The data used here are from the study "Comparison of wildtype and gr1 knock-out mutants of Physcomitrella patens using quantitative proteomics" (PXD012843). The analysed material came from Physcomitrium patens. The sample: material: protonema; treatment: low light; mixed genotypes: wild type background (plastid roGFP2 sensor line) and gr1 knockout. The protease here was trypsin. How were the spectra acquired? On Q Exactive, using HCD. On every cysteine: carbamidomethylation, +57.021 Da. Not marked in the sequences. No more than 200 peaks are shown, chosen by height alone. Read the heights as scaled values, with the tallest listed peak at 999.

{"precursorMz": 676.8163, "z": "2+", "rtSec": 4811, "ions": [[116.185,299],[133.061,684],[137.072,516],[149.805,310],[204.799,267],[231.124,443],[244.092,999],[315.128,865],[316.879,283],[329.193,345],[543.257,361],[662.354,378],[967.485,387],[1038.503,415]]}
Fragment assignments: y3 = 329.193, y6 = 662.354, y10 = 1038.503, b2 = 244.092, b3 = 315.128
Likeliest peptide: DQAASAM[+15.9949]GIYGPR (high, 90%)
Chemical formula: C56H89N17O20S | Calculated mass: 1351.6190 Da | Mass error: -0.7 ppm | Share of listed intensity explained: 46% | Bond coverage: 4 of 12